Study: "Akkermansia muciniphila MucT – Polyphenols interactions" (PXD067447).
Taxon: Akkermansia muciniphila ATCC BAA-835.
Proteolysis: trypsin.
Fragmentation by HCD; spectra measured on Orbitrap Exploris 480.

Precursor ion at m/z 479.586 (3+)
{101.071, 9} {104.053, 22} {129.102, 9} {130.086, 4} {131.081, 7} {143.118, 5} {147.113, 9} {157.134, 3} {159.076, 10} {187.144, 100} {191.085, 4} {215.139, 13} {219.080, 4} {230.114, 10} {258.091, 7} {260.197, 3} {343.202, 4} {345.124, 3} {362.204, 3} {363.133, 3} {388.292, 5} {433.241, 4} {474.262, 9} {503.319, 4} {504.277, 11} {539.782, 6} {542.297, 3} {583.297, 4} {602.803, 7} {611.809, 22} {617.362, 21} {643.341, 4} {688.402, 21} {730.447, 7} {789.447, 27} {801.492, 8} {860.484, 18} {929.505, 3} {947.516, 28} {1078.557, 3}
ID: TLGSMSATGQDKIK
Conf.: 99%
Other contenders: n/a
Formula: C59H105N17O22S
Calculated monoisotopic mass: 1435.7341 Da
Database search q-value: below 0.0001
Taxon: Akkermansia muciniphila
Residues whose order the peaks leave open: T1-L2, G9-Q10
Fragment assignments: 147.113 is y1; 260.197 is y2; 388.292 is y3; 503.319 is y4; 688.402 is y6; 789.447 is y7; 860.484 is y8; 947.516 is y9; 474.262 is y9^2+; 1078.557 is y10; 539.782 is y10^2+; 583.297 is y11^2+; 611.809 is y12^2+; 215.139 is b2; 129.102 is y1-H2O; 130.086 is y1-NH3; 929.505 is y9-H2O; 602.803 is y12-H2O^2+; 187.144 is a2; 131.081 is internal SA-CO; 159.076 is internal SA; 191.085 is internal SM-CO; 219.080 is internal SM; 230.114 is internal ATG; 363.133 is internal GSMS; 101.071 is immonium Q; 104.053 is immonium M